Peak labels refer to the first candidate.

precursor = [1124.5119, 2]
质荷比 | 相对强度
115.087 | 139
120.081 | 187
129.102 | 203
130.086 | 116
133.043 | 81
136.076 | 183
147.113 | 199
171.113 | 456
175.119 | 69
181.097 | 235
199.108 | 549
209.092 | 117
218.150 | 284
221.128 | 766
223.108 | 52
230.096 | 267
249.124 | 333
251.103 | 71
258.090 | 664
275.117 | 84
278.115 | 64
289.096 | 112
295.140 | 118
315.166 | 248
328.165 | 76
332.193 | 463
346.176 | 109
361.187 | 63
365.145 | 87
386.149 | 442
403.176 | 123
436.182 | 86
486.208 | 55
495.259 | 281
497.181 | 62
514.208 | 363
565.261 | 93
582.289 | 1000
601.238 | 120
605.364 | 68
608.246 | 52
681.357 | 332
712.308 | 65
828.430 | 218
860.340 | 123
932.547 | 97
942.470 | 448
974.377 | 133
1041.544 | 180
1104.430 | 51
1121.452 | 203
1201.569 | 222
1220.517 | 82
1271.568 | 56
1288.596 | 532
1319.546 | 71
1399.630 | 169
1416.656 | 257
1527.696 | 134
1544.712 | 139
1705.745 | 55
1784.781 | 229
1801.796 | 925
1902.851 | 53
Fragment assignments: imm(F) = 120.081, y1-H2O = 129.102, y1-NH3 = 130.086, imm(C(cam)) = 133.043, imm(Y) = 136.076, y1 = 147.113, int PT-CO = 171.113, int PT-H2O = 181.097, int PT = 199.108, y2 = 218.150, a2 = 221.128, int SY-CO = 223.108, int PC[Carbamidomethyl]-CO = 230.096, b2 = 249.124, int SY = 251.103, int PC[Carbamidomethyl] = 258.090, int YN = 278.115, int C[Carbamidomethyl]Q = 289.096, y3-NH3 = 315.166, b3-H2O = 328.165, y3 = 332.193, b3 = 346.176, int VNF = 361.187, int SYN = 365.145, int PC[Carbamidomethyl]Q = 386.149, int SYNA = 436.182, y4 = 495.259, int PC[Carbamidomethyl]QQ = 514.208, y5-NH3 = 565.261, y5 = 582.289, int PC[Carbamidomethyl]QQS = 601.238, y6 = 681.357, int PTPC[Carbamidomethyl]QQ = 712.308, y7 = 828.430, y8 = 942.470, y9 = 1041.544, y10 = 1201.569, y11-NH3 = 1271.568, y11 = 1288.596, y12-NH3 = 1399.630, y12 = 1416.656, y13-NH3 = 1527.696, y13 = 1544.712, y15-NH3 = 1784.781, y15 = 1801.796, y16 = 1902.851
Possible sequences:
1. TFPTPC[Carbamidomethyl]QQSC[Carbamidomethyl]VNFVSYNAK (confident)
Modifications: carbamidomethylation on C6 and carbamidomethylation on C10; Molecular formula: C98H146N26O31S2; Matched intensity: 88%; Cleavages seen: 16 of 18; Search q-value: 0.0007; Precursor neutral mass: 2247.009 Da

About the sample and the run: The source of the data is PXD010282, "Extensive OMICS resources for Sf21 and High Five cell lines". Species in the dataset: Spodoptera frugiperda and Trichoplusia ni. Recorded for this sample: strain: Sf21; material: cells; extract: tryptic peptides, high pH reversed-phase prefractionated; method: MaxQuant Andromeda peak list, HCD FTMS. The proteins underwent trypsin digestion. The peak lists were processed by MaxQuant, which moves fragments of known charge to their 1+ m/z.